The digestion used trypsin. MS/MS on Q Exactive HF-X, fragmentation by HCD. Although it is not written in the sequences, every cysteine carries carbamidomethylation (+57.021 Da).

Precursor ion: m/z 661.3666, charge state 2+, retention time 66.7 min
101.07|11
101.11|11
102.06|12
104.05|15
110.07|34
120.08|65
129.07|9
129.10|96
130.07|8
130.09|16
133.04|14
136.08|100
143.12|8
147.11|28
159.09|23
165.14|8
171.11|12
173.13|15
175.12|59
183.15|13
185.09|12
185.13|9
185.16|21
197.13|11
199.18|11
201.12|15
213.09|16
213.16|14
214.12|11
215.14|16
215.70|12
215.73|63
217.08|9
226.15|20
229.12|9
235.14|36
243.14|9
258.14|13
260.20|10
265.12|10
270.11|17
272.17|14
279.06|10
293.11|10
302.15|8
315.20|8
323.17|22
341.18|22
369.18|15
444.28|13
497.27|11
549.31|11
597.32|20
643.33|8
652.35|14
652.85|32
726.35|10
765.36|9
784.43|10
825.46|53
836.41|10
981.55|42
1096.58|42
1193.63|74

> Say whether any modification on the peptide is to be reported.
No, none to report.

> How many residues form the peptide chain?
Residues: 11.

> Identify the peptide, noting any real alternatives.
KPDGVYIFNLR
Conf.: secure, 99%

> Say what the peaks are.
  101.11 a1
  120.08 imm. F
  136.08 imm. Y
  175.12 y1
  185.09 internal PD-CO
  213.09 internal PD
  226.15 b2
  270.11 internal PDG
  323.17 b3-H2O
  341.18 b3
  369.18 internal PDGV
  497.27 b5
  549.31 y4
  597.32 y10^2
  652.85 precursor-NH3^2
  825.46 y6
  981.55 y8
  1096.58 y9
  1193.63 y10

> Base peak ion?
That peak, m/z 136.08, is imm. Y: the immonium ion of tyrosine.

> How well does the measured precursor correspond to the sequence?
The m/z calculates to 661.3668, so the error is -0.3 ppm.

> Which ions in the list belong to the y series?
y1, y4, y6, y8, y9 and y10.

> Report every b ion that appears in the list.
b2, b3 and b5.